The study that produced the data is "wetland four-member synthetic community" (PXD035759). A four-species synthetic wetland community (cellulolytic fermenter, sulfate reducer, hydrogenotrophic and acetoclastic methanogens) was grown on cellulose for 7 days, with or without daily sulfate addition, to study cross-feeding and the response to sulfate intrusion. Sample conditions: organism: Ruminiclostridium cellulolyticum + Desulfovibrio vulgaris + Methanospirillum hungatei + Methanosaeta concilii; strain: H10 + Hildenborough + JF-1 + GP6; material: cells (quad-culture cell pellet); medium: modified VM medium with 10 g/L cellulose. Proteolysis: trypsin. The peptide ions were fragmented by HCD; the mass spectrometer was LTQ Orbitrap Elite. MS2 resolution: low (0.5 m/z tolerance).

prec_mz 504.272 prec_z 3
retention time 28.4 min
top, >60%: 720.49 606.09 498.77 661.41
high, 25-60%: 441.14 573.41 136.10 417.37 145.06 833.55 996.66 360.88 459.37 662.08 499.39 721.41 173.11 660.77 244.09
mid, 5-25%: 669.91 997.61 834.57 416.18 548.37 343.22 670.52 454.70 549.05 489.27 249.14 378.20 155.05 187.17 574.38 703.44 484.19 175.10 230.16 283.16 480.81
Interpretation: ATQDVYLFNGKVR (0.99)
Theoretical neutral mass: 1509.7940 Da | Share of listed intensity explained: 61% | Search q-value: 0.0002 | Protein match: Uncharacterized protein (Ccel_1475, B8I203) | Protein positions: 273-285 | Protein's organism: Ruminiclostridium cellulolyticum | Residues whose order the peaks leave open: G10-V12
Ion assignments:
136.10 → imm Y
145.06 → a2
155.05 → b2-18
173.11 → b2
175.10 → y1
230.16 → y4^2
283.16 → b3-18
360.88 → y6^2
416.18 → b4
417.37 → y7^2
459.37 → y4
480.81 → y12^3
548.37 → y9^2
573.41 → y5
574.38 → y5 13C
606.09 → y10^2
669.91 → y11^2
703.44 → y6-17
720.49 → y6 or y12^2
833.55 → y7
834.57 → y7 13C
996.66 → y8
997.61 → y8 13C